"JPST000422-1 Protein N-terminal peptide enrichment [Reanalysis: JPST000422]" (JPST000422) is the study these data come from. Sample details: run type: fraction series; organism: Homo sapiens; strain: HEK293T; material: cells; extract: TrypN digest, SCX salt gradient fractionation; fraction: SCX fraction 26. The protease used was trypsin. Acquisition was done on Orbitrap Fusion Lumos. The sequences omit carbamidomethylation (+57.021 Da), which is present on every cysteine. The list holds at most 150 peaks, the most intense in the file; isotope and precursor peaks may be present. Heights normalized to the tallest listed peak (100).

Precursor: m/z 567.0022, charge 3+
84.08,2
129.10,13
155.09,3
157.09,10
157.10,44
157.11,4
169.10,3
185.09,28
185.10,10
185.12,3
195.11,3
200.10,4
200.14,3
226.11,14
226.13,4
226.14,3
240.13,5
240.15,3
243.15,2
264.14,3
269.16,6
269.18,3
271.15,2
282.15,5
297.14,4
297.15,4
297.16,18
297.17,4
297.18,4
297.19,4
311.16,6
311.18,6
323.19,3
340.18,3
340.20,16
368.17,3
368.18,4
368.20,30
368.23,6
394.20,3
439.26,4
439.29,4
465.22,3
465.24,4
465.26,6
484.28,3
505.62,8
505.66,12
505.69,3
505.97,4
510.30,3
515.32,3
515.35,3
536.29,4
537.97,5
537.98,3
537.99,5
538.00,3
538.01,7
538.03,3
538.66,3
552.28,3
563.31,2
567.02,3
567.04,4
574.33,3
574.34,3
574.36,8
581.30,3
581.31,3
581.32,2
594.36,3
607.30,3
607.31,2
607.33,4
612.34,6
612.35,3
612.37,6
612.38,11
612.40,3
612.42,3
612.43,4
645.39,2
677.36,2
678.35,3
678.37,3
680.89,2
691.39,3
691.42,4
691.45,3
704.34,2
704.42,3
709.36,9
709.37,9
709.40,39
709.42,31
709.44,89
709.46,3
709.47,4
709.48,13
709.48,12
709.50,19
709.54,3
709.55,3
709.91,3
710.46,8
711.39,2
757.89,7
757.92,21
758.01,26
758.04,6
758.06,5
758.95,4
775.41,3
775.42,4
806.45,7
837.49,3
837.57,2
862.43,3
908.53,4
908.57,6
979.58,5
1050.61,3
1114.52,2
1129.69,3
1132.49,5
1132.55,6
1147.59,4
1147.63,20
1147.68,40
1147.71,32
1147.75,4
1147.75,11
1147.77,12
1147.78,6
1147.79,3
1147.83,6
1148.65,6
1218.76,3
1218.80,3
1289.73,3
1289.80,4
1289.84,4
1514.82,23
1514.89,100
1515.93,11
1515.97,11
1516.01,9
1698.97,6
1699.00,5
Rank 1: SPPGAAAPAAAKPPPLSAK
Est. probability: 99%
Mods: none; Calculated monoisotopic mass: 1697.9465 Da; Error: +22.5 ppm; Bond coverage: 14 of 18; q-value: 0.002; Measured neutral mass: 1697.985 Da
Ion assignments: 1514.89 is y17, 157.10 is a2, 1147.68 is y12, 709.42 is y7, 185.09 is b2, 757.92 is y17²⁺, 297.16 is int(PGAA), 226.11 is int(PGA), 129.10 is y1-H2O, 505.62 is y17³⁺, 806.45 is y18²⁺, 908.57 is y9, 368.23 is int(AAKP), 612.37 is y6, 979.58 is y10, 537.97 is y18³⁺, 282.15 is b3, 240.13 is int(AAP), 297.19 is int(AKP), 200.10 is int(GAA), 1289.80 is y14, 439.26 is int(PAAAK), 465.24 is int(PPGAAA), 691.42 is y7-H2O, 574.34 is y12²⁺, 594.36 is y6-H2O, 515.32 is y5, 552.28 is b7, 862.43 is b11, 200.14 is y2-H2O, 837.49 is y8, 1050.61 is y11, 1218.76 is y13, 264.14 is b3-H2O, 1129.69 is y12-H2O, 645.39 is y14²⁺, 563.31 is int(PPPLSA), 680.89 is y15²⁺, 84.08 is imm. K-NH3